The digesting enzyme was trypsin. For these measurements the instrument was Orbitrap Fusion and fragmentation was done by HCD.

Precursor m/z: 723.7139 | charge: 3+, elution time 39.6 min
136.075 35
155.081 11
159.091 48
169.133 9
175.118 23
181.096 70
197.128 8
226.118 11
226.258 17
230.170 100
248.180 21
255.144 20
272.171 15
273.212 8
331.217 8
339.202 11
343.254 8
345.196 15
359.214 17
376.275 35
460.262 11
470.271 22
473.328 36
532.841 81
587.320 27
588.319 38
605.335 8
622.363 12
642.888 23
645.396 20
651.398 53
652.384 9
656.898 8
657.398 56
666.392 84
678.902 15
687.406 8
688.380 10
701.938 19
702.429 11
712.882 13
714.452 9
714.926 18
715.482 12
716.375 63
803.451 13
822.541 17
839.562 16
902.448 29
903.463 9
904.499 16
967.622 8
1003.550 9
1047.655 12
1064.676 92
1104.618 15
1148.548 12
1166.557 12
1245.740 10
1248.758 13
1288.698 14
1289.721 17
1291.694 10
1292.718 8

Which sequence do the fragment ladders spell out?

The precursor has m/z 723.7139 and charge 3+, which gives a neutral mass of 2168.120 Da.

From a start of water plus a proton (19.018), the y ions read from the C-terminal end:
y1 175.118: +156.100 = R
y2 272.171: +97.053 = P
y4 470.271: +198.100 = a mass that would fit P + T
y6 666.392: +196.121 = a mass that would fit P + V
y7 803.451: +137.059 = H
y8 904.499: +101.048 = T
y10 1104.618: +200.119 = a mass that would fit L/I + S, or T + V
Spacing between the final y ion and MH+: 1064.51 = a gap, not read here

Stepping through the b ions from the N-terminus, beginning from a proton (1.007):
b1 359.214: +358.207 = E with the terminal +229.16
b2 460.262: +101.048 = T
b3 588.319: +128.057 = Q
b4 716.375: +128.056 = Q
b5 902.448: +186.073 = W
b7 1166.557: +264.109 = a mass that would fit T + Y

Between the cleavages of b 902.448 and y 1104.618, by the precursor mass: 163.07 = Y
Between the cleavages of b 1166.557 and y 1104.618, by the precursor mass: 101.04 = T
Between the cleavages of b 1166.557 and y 904.499, by the precursor mass: 99.08 = V

Reading, N- to C-terminus: (+229.16)-ETQQWYTVTH<196.121><198.100>PR (unresolved stretches are given as masses).

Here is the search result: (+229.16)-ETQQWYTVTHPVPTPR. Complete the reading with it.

PV accounts for the 196.121 gap (calc. 196.121).
PT accounts for the 198.100 gap (calc. 198.100).
The whole peptide comes to 2168.122 Da, against 2168.120 measured.

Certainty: 0.99
Marked peaks:
175.118 y1
272.171 y2
470.271 y4
666.392 y6
803.451 y7
904.499 y8
1104.618 y10
359.214 b1
460.262 b2
588.319 b3
716.375 b4
902.448 b5
1166.557 b7
255.144 y2-NH3
1148.548 b7-H2O
331.217 a1
688.380 a4
136.075 imm(Y)
159.091 imm(W)
230.170 cleaved tag